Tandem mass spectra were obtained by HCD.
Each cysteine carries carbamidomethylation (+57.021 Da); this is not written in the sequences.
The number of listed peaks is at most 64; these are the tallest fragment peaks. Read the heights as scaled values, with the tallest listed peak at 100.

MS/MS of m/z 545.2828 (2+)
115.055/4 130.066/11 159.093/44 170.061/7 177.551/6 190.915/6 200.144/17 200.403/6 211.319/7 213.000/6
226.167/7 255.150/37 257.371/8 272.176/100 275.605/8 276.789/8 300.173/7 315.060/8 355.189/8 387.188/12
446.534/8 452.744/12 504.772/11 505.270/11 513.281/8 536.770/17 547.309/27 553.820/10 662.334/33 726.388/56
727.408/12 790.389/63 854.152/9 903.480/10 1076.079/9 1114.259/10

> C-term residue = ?
Arginine, i.e. R.

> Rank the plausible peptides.
1) WLQDM(ox)KPR | 99%

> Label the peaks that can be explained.
m/z 159.093: imm W
m/z 255.150: y2-17
m/z 272.176: y2
m/z 300.173: b2
m/z 387.188: y6-17^2
m/z 513.281: precursor-64^2
m/z 536.770: precursor-17^2
m/z 547.309: y4
m/z 662.334: y5
m/z 790.389: y6
m/z 903.480: y7

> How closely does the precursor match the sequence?
The calculated m/z comes out at 545.2791, for an error of +6.7 ppm.